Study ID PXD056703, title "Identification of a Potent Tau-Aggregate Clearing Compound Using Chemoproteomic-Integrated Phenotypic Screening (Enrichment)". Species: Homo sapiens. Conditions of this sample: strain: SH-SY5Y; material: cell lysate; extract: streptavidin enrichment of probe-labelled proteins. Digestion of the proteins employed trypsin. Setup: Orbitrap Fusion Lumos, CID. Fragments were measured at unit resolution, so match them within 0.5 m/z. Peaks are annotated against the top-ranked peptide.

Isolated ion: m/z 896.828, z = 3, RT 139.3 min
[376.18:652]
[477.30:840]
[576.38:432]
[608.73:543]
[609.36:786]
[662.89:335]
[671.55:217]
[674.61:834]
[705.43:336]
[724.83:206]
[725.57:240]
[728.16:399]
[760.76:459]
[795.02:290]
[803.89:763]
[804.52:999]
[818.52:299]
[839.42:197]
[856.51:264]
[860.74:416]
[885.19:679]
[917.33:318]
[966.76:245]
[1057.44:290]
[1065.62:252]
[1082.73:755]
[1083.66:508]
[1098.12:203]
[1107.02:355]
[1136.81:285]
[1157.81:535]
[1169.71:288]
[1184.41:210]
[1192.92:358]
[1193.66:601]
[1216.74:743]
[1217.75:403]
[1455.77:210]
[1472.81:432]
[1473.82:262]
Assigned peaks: 376.18: y1, 477.30: y2, 576.38: y3, 671.55: b13^2, 674.61: y10^2, 705.43: y4, 724.83: y11^2, 728.16: b14-H2O^2, 760.76: y12^2, 795.02: y13-H2O^2, 803.89: y13^2, 818.52: y5, 839.42: b8-NH3, 856.51: b8, 860.74: y14^2, 917.33: y15^2, 966.76: y16^2, 1057.44: b20^2, 1065.62: b10-NH3, 1082.73: b10, 1083.66: b10+i, 1107.02: b21^2, 1169.71: b11, 1216.74: y9, 1217.75: y9+i, 1455.77: b14-NH3, 1472.81: b14, 1473.82: b14+i
Top hit: LNSNTQVVLLSATMPSDVLEVTK[TMT6plex] 99%
Matched intensity: 67% | Backbone bonds with an ion: 13 of 22 | Taxon: Homo sapiens